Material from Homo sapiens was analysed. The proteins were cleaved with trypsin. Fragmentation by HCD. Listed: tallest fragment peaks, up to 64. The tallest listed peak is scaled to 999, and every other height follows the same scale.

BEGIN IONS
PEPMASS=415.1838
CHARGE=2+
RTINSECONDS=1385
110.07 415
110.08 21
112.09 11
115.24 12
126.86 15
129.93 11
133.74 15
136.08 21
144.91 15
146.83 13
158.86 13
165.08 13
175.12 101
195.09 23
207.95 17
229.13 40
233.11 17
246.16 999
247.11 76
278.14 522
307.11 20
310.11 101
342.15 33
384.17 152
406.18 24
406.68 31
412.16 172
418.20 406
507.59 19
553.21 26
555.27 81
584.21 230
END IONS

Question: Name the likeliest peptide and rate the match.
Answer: [Gln->pyro-Glu]-QYHGDAR
How sure: 0.90
Competing matches: none close

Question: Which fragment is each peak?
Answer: immonium H (110.07), immonium R-NH3 (112.09), immonium Y (136.08), y1 (175.12), internal HG (195.09), y2-NH3 (229.13), y2 (246.16), a2 (247.11), y5++ (278.14), internal HGD (310.11), a3 (384.17), p-H2O++ (406.18), b3 (412.16), y4 (418.20), y5 (555.27), b5 (584.21)

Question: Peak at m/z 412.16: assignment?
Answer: Assignment for m/z 412.16: b3, i.e. the first 3 residues (QYH), charge 1+.

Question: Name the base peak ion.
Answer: Peak m/z 246.16 -> y2: the last 2 residues (AR), charge 1+.

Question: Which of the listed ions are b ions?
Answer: b3 and b5.